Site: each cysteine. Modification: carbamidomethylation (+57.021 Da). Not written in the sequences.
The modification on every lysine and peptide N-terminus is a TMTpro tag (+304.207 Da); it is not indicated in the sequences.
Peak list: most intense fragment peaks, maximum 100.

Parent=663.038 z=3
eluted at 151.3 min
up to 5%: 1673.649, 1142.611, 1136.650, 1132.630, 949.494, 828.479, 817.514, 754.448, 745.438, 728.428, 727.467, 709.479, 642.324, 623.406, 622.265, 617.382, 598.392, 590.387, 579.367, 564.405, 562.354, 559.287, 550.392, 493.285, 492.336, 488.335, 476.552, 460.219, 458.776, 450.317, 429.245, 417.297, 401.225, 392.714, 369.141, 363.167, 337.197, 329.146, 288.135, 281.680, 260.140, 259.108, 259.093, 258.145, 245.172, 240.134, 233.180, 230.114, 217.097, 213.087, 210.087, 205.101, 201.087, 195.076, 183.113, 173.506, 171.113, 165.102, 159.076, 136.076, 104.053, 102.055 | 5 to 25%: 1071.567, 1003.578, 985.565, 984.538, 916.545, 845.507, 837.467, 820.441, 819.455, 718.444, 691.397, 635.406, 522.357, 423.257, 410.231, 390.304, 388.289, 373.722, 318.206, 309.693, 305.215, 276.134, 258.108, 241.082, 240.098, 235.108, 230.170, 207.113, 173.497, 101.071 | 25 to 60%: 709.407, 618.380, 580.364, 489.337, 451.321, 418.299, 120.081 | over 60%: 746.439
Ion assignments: 451.321 = y1+ | 580.364 = y2+ | 709.407 = y3+ | 837.467 = y4+ | 984.538 = y5+ | 1071.567 = y6+ | 1142.611 = y7+ | 418.299 = b1+ | 489.337 = b2+ | 618.380 = b3+ | 746.439 = b4+ | 845.507 = b5+ | 916.545 = b6+ | 1003.578 = b7+ | 562.354 = y2-H2O+ | 281.680 = y2-H2O++ | 691.397 = y3-H2O+ | 819.455 = y4-H2O+ | 820.441 = y4-NH3+ | 410.231 = y4-H2O++ | 728.428 = b4-H2O+ | 828.479 = b5-NH3+ | 985.565 = b7-H2O+ | 1132.630 = b8-H2O+ | 390.304 = a1+ | 590.387 = a3+ | 718.444 = a4+ | 817.514 = a5+ | 159.076 = internal-AS | 171.113 = internal-VA | 201.087 = internal-AE | 207.113 = internal-SF-CO | 217.097 = internal-SF-H2O | 230.114 = internal-EQ-CO | 235.108 = internal-SF | 240.098 = internal-EQ-H2O | 240.134 = internal-VAS-H2O | 241.082 = internal-EE-H2O | 258.108 = internal-EQ | 258.145 = internal-VAS | 259.093 = internal-EE | 276.134 = internal-FQ | 329.146 = internal-AEQ | 363.167 = internal-SFQ | 101.071 = Imm-Q | 102.055 = Imm-E | 120.081 = Imm-F | 305.215 = cleaved tag
ID: IAEQVASFQEEK
Probability correct: 0.99
Could also be: nothing close
Mods: only the fixed ones | Theoretical neutral mass: 1986.0919 Da | Bond coverage: 11 of 11 | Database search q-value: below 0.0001 | Organism: Mus musculus | Observed mass: 1986.092 Da | Order taken from the database: none

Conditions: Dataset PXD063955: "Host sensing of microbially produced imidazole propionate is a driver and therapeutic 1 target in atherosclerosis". Species: Mus musculus. Proteins were proteolysed with trypsin. Fragmentation: HCD; instrument: Orbitrap Fusion.